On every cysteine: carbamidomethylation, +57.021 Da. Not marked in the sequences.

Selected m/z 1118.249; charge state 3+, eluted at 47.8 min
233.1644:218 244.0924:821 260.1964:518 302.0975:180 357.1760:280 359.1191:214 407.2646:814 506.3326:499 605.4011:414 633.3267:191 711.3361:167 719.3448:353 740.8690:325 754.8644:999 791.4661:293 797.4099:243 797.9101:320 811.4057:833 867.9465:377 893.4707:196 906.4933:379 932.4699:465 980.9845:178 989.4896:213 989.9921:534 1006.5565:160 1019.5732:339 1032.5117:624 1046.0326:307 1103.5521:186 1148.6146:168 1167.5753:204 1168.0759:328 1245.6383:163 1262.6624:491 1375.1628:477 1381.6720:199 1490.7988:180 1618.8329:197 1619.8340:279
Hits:
- NEDGSLLFRPGGHGALIENLNEIDADVVFIK, very high
Modifications: none
Molecular formula: C149H234N40O48
Theoretical neutral mass: 3351.7099 Da
Intensity explained: 77%
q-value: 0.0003
Fragment matches: 260.1964 = y2 +IK | 407.2646 = y3 +F | 506.3326 = y4 +V | 605.4011 = y5 +V | 791.4661 = y7 +AD | 906.4933 = y8 +D | 1019.5732 = y9 +I | 1148.6146 = y10 +E | 1262.6624 = y11 +N | 1618.8329 = y14 +ENL | 1619.8340 = y30(2+) | 244.0924 = b2 +NE | 359.1191 = b3 +D | 1032.5117 = b9 | 719.3448 = b14(2+) | 754.8644 = b15(2+) +A | 811.4057 = b16(2+) +L | 867.9465 = b17(2+) +I | 932.4699 = b18(2+) +E | 989.4896 = b19(2+) +N | 1046.0326 = b20(2+) +L | 1167.5753 = b22(2+) +NE | 1245.6383 = y11-NH3 | 711.3361 = b7-H2O | 980.9845 = b19-NH3(2+) | 302.0975 = internal EDG | 357.1760 = internal IEN | 1168.0759 = b22(2+) isotope

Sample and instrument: Digestion protease: trypsin. Fragmentation by HCD; spectra measured on Q Exactive.